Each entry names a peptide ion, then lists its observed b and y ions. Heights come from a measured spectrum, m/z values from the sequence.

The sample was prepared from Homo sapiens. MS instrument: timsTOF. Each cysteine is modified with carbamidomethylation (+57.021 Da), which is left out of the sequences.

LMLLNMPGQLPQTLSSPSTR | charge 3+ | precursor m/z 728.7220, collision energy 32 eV
* 460.2514:0.481 y4
* 471.3000:0.425 b4
* 547.2834:0.231 y5
* 634.3155:0.373 y6
* 716.3834:0.165 b6
* 734.8914:1.000 y14++
* 848.4472:0.222 y8
* 976.5058:0.292 y9
* 998.5162:0.373 b9
* 1073.5586:0.175 y10
* 1111.6002:0.311 b10

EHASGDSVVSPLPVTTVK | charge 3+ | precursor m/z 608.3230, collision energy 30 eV
* 338.1459:0.778 b3
* 342.6328:0.356 b7++
* 347.2289:0.247 y3
* 427.7709:0.583 y8++
* 448.2766:0.670 y4
* 471.2870:0.443 y9++
* 482.1994:0.454 b5
* 485.2173:0.562 b10++
* 533.7437:0.443 b11++
* 644.3978:0.608 y6
* 684.2584:0.417 b7
* 688.3463:0.649 b14++
* 757.4818:0.289 y7
* 783.3268:0.572 b8
* 854.5346:1.000 y8
* 882.3952:0.263 b9
* 941.5666:0.686 y9
* 969.4272:0.345 b10
* 1040.6350:0.134 y10
* 1066.4800:0.175 b11

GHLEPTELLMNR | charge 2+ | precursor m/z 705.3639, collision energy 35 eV
* 308.1717:0.715 b3
* 420.2024:0.193 y3
* 437.2143:0.608 b4
* 533.2864:0.344 y4
* 534.2671:0.217 b5
* 635.3148:0.128 b6
* 646.3705:0.205 y5
* 764.3574:0.148 b7
* 775.4131:0.246 y6
* 877.4414:0.220 b8
* 973.5135:1.000 y8
* 990.5255:0.193 b9
* 1102.5562:0.181 y9
* 1121.5659:0.202 b10
* 1215.6401:0.303 y10

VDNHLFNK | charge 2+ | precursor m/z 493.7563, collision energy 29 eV
* 261.1557:0.538 y2
* 408.2242:0.727 y3
* 466.2045:0.623 b4
* 521.3082:1.000 y4
* 579.2885:0.594 b5
* 658.3671:0.868 y5
* 726.3569:0.311 b6
* 772.4100:0.632 y6
* 840.3999:0.764 b7
* 887.4370:0.396 y7

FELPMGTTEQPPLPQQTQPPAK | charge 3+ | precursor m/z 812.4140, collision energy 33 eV
* 277.1183:0.243 b2
* 315.2027:0.349 y3
* 385.2138:0.164 y7++
* 390.2024:0.288 b3
* 412.2554:0.131 y4
* 487.2551:0.131 b4
* 497.7694:0.538 y9++
* 618.2956:0.095 b5
* 641.3617:0.122 y6
* 651.3643:1.000 y12++
* 675.3171:0.137 b6
* 715.3936:0.119 y13++
* 769.4203:0.225 y7
* 776.3647:0.124 b7
* 779.9149:0.092 y14++
* 830.4387:0.135 y15++
* 877.4124:0.234 b8
* 897.4789:0.090 y8
* 994.5316:0.266 y9
* 1006.4550:0.140 b9
* 1023.5198:0.203 y19++
* 1080.0619:0.164 y20++
* 1107.6157:0.113 y10
* 1134.5135:0.164 b10
* 1204.6685:0.088 y11
* 1231.5664:0.092 b11
* 1301.7212:0.119 y12
* 1441.7031:0.119 b13

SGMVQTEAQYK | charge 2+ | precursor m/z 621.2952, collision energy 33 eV
* 276.1013:0.489 b3
* 310.1761:0.395 y2
* 375.1697:0.413 b4
* 438.2347:0.141 y3
* 503.2282:0.165 b5
* 509.2718:0.581 y4
* 604.2759:0.139 b6
* 638.3144:0.183 y5
* 733.3185:0.116 b7
* 739.3621:1.000 y6
* 804.3557:0.059 b8
* 867.4207:0.817 y7
* 932.4142:0.096 b9
* 966.4891:0.642 y8
* 1095.4775:0.230 b10
* 1097.5295:0.149 y9
* 1154.5510:0.179 y10

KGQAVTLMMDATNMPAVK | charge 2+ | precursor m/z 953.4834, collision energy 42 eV
* 414.2711:0.421 y4
* 484.2878:1.000 b5
* 585.3355:0.561 b6
* 698.4196:0.626 b7
* 829.4600:0.346 b8
* 946.4662:0.580 y9
* 960.5005:0.570 b9
* 1077.5067:0.402 y10
* 1146.5646:0.308 b11
* 1208.5472:0.514 y11
* 1247.6123:0.486 b12
* 1361.6552:0.308 b13
* 1492.6957:0.411 b14

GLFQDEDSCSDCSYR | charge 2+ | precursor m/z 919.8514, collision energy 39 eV
* 318.1812:0.454 b3
* 425.2143:0.322 y3
* 561.2667:1.000 b5
* 585.2449:0.236 y4
* 690.3093:0.396 b6
* 700.2719:0.241 y5
* 787.3040:0.621 y6
* 805.3363:0.396 b7
* 892.3683:0.466 b8
* 947.3346:0.316 y7
* 1034.3666:0.293 y8
* 1052.3989:0.805 b9
* 1139.4310:0.466 b10
* 1149.3936:0.466 y9
* 1278.4362:0.391 y10
* 1393.4631:0.276 y11
* 1521.5216:0.213 y12

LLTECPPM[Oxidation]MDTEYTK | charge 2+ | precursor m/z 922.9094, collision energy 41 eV
* 248.1605:0.744 y2
* 328.2231:1.000 b3
* 540.2664:0.471 y4
* 617.2963:0.669 b5
* 641.3141:0.719 y5
* 714.3491:0.620 b6
* 887.3815:0.711 y7
* 958.4373:0.364 b8
* 1131.4697:0.611 y9
* 1228.5225:0.744 y10

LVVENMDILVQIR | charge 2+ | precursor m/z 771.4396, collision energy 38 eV
* 288.2030:0.272 y2
* 312.2282:0.456 b3
* 416.2616:0.636 y3
* 441.2708:0.176 b4
* 515.3300:0.590 y4
* 555.3137:0.381 b5
* 628.4141:0.578 y5
* 686.3542:0.260 b6
* 741.4981:0.536 y6
* 801.3811:0.352 b7
* 856.5251:1.000 y7
* 914.4652:0.376 b8
* 987.5656:0.376 y8
* 1027.5492:0.339 b9
* 1101.6085:0.464 y9
* 1126.6177:0.130 b10
* 1230.6511:0.615 y10
* 1254.6763:0.339 b11
* 1329.7195:0.439 y11

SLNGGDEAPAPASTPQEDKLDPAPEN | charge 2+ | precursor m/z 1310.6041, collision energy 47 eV
* 527.2460:1.000 y5
* 642.2729:0.436 y6
* 744.3159:0.649 b8
* 883.4520:0.299 y8
* 912.4058:0.547 b10
* 1009.4585:0.461 b11
* 1080.4956:0.308 b12
* 1453.6805:0.735 y13
* 1540.7125:0.573 y14

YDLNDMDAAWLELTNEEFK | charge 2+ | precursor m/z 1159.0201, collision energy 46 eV
* 392.1816:0.497 b3
* 423.2238:1.000 y3
* 506.2245:0.528 b4
* 552.2664:0.425 y4
* 621.2515:0.378 b5
* 666.3093:0.249 y5
* 752.2920:0.321 b6
* 767.3570:0.192 y6
* 880.4411:0.466 y7
* 938.3560:0.409 b8
* 1009.3931:0.202 b9
* 1009.4836:0.244 y8
* 1122.5677:0.212 y9
* 1195.4724:0.228 b10
* 1308.6471:0.192 y10
* 1437.5991:0.389 b12